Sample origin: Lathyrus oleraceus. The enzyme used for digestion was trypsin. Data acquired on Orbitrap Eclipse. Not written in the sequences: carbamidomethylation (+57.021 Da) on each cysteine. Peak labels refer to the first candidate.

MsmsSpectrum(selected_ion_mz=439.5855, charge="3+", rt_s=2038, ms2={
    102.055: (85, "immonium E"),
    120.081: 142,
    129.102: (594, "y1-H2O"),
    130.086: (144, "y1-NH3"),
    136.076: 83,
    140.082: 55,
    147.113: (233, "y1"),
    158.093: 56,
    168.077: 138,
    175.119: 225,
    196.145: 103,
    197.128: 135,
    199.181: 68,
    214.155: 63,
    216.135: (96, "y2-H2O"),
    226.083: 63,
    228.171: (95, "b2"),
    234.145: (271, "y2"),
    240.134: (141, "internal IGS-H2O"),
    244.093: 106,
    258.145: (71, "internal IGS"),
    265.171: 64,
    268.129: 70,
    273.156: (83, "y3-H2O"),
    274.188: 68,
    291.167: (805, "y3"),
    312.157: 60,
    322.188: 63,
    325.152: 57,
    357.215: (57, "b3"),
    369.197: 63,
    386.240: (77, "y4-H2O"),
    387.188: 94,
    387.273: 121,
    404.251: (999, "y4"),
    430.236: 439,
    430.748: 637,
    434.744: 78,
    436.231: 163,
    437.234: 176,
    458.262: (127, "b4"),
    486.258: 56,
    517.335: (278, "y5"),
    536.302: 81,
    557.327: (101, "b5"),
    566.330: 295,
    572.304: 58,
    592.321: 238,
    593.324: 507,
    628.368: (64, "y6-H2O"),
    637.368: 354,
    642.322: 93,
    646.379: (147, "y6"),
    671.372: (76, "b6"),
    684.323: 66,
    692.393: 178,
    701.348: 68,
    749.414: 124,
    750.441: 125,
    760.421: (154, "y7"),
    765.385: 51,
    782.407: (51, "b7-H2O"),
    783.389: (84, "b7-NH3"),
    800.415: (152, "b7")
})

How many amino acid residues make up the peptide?
12 residues in total.

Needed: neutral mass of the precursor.
Taking the proton mass 1.00728 off the m/z and then multiplying by 3 gives 1315.735 Da.

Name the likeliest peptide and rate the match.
{"VKETVNEIIGSK": "confident, 99%"}

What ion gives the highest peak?
The ion y4 accounts for m/z 404.251: the last 4 residues (IGSK), charge 1+.

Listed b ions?
b2, b3, b4, b5, b6 and b7.

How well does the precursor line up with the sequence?
Theoretical m/z = 439.5855, thus error = 0.0 ppm.

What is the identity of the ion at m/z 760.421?
The signal at m/z 760.421 corresponds to y7, namely the last 7 residues (NEIIGSK), charge 1+.